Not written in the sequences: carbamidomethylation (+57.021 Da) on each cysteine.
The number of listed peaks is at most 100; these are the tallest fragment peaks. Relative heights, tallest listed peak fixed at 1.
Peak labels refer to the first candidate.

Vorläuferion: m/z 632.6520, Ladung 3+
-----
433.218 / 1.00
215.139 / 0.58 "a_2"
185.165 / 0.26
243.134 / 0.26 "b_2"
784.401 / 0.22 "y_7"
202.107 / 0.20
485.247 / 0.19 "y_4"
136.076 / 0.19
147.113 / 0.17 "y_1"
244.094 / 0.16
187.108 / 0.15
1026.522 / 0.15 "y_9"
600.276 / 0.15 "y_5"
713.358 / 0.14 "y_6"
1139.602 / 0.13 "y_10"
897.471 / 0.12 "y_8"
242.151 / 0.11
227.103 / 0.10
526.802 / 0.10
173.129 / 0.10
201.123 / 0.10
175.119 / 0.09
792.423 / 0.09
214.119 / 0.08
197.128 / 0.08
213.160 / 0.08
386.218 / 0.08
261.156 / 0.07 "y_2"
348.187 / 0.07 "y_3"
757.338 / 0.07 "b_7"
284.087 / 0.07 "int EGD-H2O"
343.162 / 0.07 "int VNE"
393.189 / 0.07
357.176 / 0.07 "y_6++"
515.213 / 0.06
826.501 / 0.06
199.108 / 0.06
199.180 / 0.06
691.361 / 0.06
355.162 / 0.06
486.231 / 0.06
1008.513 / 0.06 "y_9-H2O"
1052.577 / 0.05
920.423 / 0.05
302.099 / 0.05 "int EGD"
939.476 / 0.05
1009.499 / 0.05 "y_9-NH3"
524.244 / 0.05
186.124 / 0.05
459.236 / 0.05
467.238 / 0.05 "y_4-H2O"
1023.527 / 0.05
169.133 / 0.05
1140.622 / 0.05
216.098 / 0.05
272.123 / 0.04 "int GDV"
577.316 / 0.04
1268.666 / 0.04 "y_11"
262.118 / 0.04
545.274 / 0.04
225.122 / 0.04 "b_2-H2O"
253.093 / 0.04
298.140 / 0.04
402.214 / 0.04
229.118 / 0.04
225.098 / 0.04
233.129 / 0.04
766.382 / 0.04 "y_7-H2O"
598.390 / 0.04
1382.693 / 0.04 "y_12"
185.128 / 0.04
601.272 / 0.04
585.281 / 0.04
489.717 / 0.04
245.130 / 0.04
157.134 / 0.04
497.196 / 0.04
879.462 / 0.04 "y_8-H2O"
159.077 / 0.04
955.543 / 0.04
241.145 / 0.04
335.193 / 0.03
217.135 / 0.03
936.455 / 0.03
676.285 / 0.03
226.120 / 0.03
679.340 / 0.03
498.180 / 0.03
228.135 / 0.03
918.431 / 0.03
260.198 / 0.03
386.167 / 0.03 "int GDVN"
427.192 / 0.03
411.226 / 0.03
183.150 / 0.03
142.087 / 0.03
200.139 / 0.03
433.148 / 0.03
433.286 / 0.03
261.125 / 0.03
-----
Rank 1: LEGDVNELEIALDHSNK 99%
Chemical formula: C80H130N22O31
Calculated monoisotopic mass: 1894.9272 Da
Bonds covered: 13 of 16
Species: Caenorhabditis elegans
Neutral mass: 1894.934 Da
Residues the ladder does not order: L1-E2, G3-V5

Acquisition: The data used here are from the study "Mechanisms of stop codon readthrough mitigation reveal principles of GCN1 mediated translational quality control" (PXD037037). Species listed for the study: Caenorhabditis elegans and Homo sapiens. The sample was digested using trypsin. Recorded with HCD fragmentation (instrument: Q Exactive HF).